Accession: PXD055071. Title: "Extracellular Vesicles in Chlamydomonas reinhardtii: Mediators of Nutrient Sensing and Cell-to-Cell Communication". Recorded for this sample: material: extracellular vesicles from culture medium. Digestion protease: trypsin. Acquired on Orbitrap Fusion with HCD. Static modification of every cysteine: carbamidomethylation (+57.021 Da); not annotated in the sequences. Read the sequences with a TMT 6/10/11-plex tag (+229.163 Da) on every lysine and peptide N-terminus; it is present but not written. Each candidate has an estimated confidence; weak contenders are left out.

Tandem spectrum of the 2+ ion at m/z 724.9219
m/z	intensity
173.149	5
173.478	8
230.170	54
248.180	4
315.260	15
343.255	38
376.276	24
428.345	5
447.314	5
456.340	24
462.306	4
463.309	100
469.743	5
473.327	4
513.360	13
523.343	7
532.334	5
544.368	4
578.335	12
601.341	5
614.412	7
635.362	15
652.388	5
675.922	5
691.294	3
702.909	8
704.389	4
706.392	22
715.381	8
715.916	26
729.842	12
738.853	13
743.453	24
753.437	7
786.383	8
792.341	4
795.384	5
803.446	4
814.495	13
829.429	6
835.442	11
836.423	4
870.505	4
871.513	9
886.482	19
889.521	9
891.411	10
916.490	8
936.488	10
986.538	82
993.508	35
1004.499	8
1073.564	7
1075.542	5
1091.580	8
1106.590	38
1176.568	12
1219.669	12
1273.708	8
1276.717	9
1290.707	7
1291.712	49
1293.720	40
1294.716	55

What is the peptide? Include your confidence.
LLGTEAGN(+0.98)SK, 99%

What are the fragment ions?
230.170 -> cleaved tag, 315.260 -> a1, 343.255 -> b1, 376.276 -> y1, 428.345 -> a2, 456.340 -> b2, 463.309 -> y2, 513.360 -> b3, 578.335 -> y3, 614.412 -> b4, 635.362 -> y4, 706.392 -> y5, 715.916 -> parent-H2O^2, 743.453 -> b5, 814.495 -> b6, 835.442 -> y6, 871.513 -> b7, 936.488 -> y7, 986.538 -> b8, 993.508 -> y8, 1073.564 -> b9, 1106.590 -> y9

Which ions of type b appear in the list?
b1, b2, b3, b4, b5, b6, b7, b8 and b9.

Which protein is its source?
Nop domain-containing protein (CHLRE_10g441400v5, A0A2K3DAI9), residues 401 to 410.

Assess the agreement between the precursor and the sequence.
m/z (calc) = 724.9217; error = +0.3 ppm.